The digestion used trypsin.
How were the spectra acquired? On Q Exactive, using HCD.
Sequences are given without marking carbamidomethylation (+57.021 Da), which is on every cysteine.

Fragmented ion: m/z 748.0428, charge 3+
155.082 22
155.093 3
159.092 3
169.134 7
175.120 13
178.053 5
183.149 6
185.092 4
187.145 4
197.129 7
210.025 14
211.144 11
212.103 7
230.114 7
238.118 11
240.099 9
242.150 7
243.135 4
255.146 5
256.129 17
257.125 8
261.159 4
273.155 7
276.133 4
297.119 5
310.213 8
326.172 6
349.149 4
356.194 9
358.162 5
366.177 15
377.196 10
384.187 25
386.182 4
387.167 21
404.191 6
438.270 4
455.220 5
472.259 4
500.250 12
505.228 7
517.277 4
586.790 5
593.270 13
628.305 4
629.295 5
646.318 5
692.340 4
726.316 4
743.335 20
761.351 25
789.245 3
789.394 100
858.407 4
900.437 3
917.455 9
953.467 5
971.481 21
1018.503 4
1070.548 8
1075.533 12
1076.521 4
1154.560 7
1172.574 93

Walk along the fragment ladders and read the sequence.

The neutral mass of the precursor (m/z 748.0428, 3+) is 2241.107 Da.

y ladder as read from the C-terminus, with water plus a proton (19.018) as the base:
y1 175.120: +156.102 = R
y3 377.196: +202.076 = a gap consistent with A + M, or D + S, or T + T
y5 593.270: +216.074 = a gap consistent with D + T, or E + S
y6 692.340: +99.070 = V
y7 789.394: +97.054 = P
y8 917.455: +128.061 = Q
y9 1018.503: +101.048 = T
y10 1075.533: +57.030 = G
y11 1172.574: +97.041 = P
Beyond the last y ion, up to the whole peptide (MH+): 1069.54 = a stretch that the mass alone does not identify

Starting from a proton (1.007), the b series reads from the N-terminus:
b2 257.125: +256.118 = a gap consistent with Q + Q
b3 404.191: +147.066 = F
b4 517.277: +113.086 = L/I
b5 646.318: +129.041 = E
b6 761.351: +115.033 = D
b7 858.407: +97.056 = P
b8 971.481: +113.074 = L/I
b9 1070.548: +99.067 = V

Sequence with mass gaps: (256.118 Da)FLEDPLVPGTQPV(216.074 Da)(202.076 Da)R. I and L are not distinguished.

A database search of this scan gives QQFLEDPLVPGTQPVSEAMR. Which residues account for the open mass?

256.118 = QQ (calculated 256.117)
216.074 = SE (calculated 216.075)
202.076 = AM (calculated 202.078)
Total: 2241.110 Da calculated, 2241.107 Da from the precursor.

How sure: 99%
Assignments:
175.120 → y1
377.196 → y3
593.270 → y5
692.340 → y6
789.394 → y7
917.455 → y8
1018.503 → y9
1075.533 → y10
1172.574 → y11
586.790 → y11^2
257.125 → b2
404.191 → b3
517.277 → b4
646.318 → b5
761.351 → b6
858.407 → b7
971.481 → b8
1070.548 → b9
900.437 → y8-NH3
1154.560 → y11-H2O
240.099 → b2-NH3
386.182 → b3-H2O
387.167 → b3-NH3
500.250 → b4-NH3
628.305 → b5-H2O
629.295 → b5-NH3
743.335 → b6-H2O
953.467 → b8-H2O
155.082 → internal PG
169.134 → internal VP-CO
183.149 → internal PL-CO
197.129 → internal VP
211.144 → internal PL
212.103 → internal TQ-H2O
230.114 → internal TQ
238.118 → internal PGT-H2O
243.135 → internal LE
256.129 → internal PGT
261.159 → internal FL
276.133 → internal QF
310.213 → internal PLV
326.172 → internal DPL
358.162 → internal LED
384.187 → internal PGTQ
505.228 → internal FLED